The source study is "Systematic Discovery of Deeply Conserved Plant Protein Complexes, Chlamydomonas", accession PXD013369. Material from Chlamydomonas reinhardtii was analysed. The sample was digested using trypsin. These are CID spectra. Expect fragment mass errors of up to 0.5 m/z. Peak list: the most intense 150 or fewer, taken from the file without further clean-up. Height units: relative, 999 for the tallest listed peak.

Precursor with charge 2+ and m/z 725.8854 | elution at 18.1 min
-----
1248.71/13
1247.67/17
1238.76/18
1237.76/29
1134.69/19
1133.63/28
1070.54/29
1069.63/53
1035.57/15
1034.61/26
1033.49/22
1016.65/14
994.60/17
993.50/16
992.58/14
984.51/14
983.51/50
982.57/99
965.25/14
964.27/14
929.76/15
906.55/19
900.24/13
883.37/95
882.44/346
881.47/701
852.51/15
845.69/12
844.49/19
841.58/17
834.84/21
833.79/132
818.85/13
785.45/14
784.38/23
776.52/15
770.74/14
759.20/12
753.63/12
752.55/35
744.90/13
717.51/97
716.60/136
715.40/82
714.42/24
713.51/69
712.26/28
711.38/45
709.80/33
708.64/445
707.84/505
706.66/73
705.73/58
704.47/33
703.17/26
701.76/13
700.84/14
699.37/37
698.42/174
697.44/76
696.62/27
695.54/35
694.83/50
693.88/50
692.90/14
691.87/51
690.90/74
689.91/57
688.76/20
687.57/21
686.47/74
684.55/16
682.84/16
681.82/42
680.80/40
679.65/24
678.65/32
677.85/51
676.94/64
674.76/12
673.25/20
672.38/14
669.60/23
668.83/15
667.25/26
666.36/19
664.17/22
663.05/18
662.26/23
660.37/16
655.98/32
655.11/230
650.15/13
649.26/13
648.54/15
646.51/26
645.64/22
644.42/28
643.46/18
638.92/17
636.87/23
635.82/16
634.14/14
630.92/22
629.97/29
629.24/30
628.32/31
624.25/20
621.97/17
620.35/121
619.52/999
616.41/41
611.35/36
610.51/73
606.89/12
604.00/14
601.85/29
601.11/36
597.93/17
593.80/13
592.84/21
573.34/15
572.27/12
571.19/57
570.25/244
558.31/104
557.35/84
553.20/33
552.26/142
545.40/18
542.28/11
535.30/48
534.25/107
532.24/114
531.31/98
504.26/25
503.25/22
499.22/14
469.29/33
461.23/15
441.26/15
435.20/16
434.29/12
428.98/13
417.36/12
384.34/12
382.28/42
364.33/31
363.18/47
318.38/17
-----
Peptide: AAAPASTPPAAQVNGK 0.99
Mods: none | Monoisotopic mass: 1449.7576 Da | Mass error: -0.9 ppm | Backbone bonds with an ion: 9 of 15 | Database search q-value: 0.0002 | Source protein: Methyl-accepting transducer domain-containing protein (CHLRE_12g560450v5, A0A2K3D5H8) | Neutral mass: 1449.756 Da
Fragment matches: y13++ at 619.52; y9 at 881.47; y9 13C at 882.44; b7 at 570.25; y14++ at 655.11; b7-H2O at 552.26; y10 at 982.57; b7 13C at 571.19; y11 at 1069.63; y10 13C at 983.51; b5 at 382.28; y6 at 616.41; b6 at 469.29; b7-H2O 13C at 553.20; y13 at 1237.76; y11 13C at 1070.54; b13 at 1133.63; b12 at 1034.61; b8 at 667.25; y8 at 784.38; b13 13C at 1134.69; y13 13C at 1238.76; b12 13C at 1035.57; y8 13C at 785.45